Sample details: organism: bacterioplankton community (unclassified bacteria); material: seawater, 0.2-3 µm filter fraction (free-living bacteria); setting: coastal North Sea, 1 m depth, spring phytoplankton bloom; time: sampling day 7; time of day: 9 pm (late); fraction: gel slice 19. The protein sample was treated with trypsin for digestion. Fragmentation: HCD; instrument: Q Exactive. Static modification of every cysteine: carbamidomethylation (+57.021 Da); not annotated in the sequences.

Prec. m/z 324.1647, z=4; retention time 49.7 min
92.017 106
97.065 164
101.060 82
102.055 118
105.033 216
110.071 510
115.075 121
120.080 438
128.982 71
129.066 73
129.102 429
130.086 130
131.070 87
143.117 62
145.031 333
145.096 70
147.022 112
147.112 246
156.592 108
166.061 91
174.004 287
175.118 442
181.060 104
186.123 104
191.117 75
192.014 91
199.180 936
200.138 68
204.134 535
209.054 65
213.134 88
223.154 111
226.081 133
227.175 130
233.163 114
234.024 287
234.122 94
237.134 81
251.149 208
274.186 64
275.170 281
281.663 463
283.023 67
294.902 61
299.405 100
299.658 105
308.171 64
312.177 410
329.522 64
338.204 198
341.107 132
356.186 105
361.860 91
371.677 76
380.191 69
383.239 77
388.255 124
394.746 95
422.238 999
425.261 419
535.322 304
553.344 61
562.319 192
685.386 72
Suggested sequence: ENDM[Oxidation]LLHLHR [0.99]
Modifications: oxidation on M4; Formula: C54H88N18O17S; Theoretical neutral mass: 1292.6296 Da; Mass error: +0.1 ppm; Cleavages seen: 6 of 9
Ion assignments: 175.118 (y1), 312.177 (y2), 156.592 (y2++), 425.261 (y3), 213.134 (y3++), 562.319 (y4), 281.663 (y4++), 338.204 (y5++), 394.746 (y6++), 226.081 (b2-H2O), 341.107 (b3-H2O), 102.055 (a1), 110.071 (Imm-H)